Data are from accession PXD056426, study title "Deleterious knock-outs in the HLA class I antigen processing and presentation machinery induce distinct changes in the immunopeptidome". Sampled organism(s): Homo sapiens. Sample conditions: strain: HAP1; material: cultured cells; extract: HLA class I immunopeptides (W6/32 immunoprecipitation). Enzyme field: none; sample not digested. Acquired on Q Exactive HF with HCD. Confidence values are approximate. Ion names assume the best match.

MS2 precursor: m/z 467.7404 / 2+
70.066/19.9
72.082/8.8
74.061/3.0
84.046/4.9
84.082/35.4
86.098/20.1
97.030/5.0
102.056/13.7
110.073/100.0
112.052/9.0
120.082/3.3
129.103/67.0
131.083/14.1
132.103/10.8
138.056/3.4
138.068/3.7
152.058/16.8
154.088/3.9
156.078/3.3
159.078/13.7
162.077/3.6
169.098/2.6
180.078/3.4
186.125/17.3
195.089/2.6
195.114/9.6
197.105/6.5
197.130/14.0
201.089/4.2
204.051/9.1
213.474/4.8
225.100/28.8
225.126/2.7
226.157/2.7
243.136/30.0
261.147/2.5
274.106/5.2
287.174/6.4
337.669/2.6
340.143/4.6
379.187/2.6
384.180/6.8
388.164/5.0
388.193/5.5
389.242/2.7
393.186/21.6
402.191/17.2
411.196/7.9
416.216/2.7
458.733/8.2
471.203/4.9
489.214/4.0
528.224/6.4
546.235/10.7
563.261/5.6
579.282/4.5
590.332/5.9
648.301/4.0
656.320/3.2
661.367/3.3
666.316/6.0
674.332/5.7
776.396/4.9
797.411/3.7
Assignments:
132.103 y1
261.147 y2
389.242 y3
797.411 y7
225.100 b2
388.164 b3
489.214 b4
546.235 b5
674.332 b6
337.669 b6^2
402.191 b7^2
243.136 y2-H2O
471.203 b4-H2O
528.224 b5-H2O
656.320 b6-H2O
393.186 b7-H2O^2
197.105 a2
458.733 parent-H2O^2
131.083 internal TG-CO
159.078 internal TG
186.125 internal GK
287.174 internal TGK
416.216 internal TGKE
74.061 immonium T
84.046 immonium E-H2O
84.082 immonium K-NH3
86.098 immonium L/I
102.056 immonium E
110.073 immonium H
Peptide: HSYTGKEL 99%
Mods: none
Elemental formula: C41H63N11O14
Theoretical neutral mass: 933.4556 Da
Precursor error: +11.4 ppm
Matched intensity: 60%
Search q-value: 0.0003
Protein: DENN domain-containing protein 2C (DENND2C, Q68D51)
Position in protein: 430-437
Organism: Homo sapiens